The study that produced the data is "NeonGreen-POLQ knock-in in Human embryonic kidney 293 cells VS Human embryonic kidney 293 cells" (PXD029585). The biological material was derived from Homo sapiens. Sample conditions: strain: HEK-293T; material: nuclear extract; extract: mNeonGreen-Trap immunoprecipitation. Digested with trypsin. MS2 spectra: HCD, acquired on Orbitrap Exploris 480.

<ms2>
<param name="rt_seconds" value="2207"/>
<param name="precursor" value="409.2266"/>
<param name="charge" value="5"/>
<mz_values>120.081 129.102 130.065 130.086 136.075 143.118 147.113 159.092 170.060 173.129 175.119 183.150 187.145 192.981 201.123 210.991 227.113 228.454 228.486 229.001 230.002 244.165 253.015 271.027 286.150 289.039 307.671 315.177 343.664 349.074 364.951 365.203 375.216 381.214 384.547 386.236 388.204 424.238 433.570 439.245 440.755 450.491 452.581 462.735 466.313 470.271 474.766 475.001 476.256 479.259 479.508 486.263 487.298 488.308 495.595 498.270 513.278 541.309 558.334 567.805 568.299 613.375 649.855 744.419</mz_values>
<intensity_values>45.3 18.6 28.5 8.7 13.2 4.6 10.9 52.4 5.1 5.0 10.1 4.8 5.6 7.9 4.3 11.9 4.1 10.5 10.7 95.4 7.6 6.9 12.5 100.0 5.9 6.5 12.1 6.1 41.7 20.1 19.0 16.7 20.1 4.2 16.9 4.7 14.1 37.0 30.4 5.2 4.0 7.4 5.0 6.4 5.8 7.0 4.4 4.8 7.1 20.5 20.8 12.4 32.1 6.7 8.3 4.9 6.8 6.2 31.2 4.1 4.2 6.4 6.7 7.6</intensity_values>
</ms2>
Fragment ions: y1 (147.113) | y2 (244.165) | y4 (487.298) | y5 (558.334) | y6 (744.419) | b4++ (286.150) | b5++ (343.664) | b9+++ (384.547) | b10++ (649.855) | b10+++ (433.570) | b11+++ (495.595) | y1-H2O (129.102) | y1-NH3 (130.086) | y4-NH3 (470.271) | y5-NH3 (541.309) | b3-H2O (424.238) | b7-NH3++ (462.735) | b9-NH3++ (567.805) | int. ASR (315.177) | int. VRPI (466.313) | imm(F) (120.081) | imm(W) (159.092)
Possible sequences:
1. RREEDVRPIFWASRPK (prob. 0.99)
Monoisotopic mass: 2041.0970 Da | Error: -0.2 ppm | Explained intensity: 41% | Bonds covered: 8 of 15 | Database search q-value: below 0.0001 | Taxon: Homo sapiens | Precursor neutral mass: 2041.097 Da | Stretches of unproven order: R1-E4, V6-I9, S13-R14